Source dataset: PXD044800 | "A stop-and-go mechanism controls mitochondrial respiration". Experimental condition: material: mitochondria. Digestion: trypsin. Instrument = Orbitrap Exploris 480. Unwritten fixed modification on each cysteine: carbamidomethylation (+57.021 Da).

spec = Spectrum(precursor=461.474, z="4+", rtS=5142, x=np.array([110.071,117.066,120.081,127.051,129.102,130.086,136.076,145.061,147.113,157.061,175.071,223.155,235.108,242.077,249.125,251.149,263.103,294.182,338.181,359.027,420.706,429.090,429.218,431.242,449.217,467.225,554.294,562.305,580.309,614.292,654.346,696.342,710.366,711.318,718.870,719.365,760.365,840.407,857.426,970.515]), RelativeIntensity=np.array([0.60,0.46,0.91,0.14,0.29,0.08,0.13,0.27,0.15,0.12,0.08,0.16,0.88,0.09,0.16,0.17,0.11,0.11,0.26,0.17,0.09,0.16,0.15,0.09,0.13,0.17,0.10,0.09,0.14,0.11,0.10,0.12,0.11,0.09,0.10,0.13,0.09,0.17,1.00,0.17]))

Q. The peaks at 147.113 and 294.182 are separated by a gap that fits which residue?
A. The interval measures 147.069 and matches phenylalanine (F), residue mass 147.068.

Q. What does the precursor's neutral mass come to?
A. (m/z − 1.00728) × 4 = 1841.867 Da.

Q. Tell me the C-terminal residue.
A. Lysine, i.e. K.

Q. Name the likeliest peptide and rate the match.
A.
* GSDFETVHIPNTNHFK - 0.99

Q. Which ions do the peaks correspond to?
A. H immonium (110.071), a2 (117.066), F immonium (120.081), b2-H2O (127.051), y1-H2O (129.102), y1-NH3 (130.086), b2 (145.061), y1 (147.113), HI-CO internal (223.155), DF-CO internal (235.108), b3-H2O (242.077), HI internal (251.149), DF internal (263.103), y2 (294.182), TVH internal (338.181), y7-NH3^2 (420.706), y7^2 (429.218), y3 (431.242), ETVH internal (467.225), y9^2 (554.294), y11^2 (654.346), y12-NH3^2 (710.366), PNTNHF internal (711.318), y12^2 (718.870), y6 (760.365), y7-NH3 (840.407), y7 (857.426), y8 (970.515)